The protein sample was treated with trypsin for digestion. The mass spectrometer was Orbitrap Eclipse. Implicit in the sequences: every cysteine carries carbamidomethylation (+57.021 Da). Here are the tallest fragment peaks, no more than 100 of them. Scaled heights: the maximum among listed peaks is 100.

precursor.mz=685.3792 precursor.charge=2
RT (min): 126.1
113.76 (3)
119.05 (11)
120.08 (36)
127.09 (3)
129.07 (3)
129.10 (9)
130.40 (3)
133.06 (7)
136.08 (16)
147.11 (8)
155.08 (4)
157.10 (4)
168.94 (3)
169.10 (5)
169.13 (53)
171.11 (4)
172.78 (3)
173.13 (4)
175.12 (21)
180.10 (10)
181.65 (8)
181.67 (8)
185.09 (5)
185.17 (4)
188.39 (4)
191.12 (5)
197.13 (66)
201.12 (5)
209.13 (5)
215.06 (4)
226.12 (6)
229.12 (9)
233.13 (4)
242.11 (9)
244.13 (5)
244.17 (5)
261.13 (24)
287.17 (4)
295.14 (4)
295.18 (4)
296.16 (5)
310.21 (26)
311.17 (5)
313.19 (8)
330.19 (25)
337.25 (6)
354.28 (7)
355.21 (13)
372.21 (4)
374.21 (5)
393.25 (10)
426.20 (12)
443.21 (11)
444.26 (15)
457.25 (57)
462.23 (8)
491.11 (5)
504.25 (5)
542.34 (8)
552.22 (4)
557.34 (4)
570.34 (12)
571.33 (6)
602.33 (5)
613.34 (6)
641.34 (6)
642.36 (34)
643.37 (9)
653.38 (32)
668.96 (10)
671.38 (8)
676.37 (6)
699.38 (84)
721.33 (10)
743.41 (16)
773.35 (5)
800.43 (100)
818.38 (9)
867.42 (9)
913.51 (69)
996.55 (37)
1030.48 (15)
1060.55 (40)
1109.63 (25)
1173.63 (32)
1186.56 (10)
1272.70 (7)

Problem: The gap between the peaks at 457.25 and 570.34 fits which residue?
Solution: Gap of 113.09 observed, consistent with residue mass 113.08 for leucine or isoleucine (L/I).

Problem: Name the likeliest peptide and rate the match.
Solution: PVIM[+15.9949]LTGPTPATR [almost certain, 99%]

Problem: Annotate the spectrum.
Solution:
mz,ion
175.12,y1
444.26,y4
642.36,y6
699.38,y7
800.43,y8
913.51,y9
1060.55,y10
1173.63,y11
1272.70,y12
197.13,b2
310.21,b3
457.25,b4
570.34,b5
671.38,b6
996.55,y10-64
1109.63,y11-64
393.25,b4-64
653.38,b6-18
169.13,a2
676.37,p-18^2+
127.09,internal GP-28
155.08,internal GP
169.10,internal PA
261.13,internal IM[+15.9949]
296.16,internal PTP
374.21,internal IM[+15.9949]L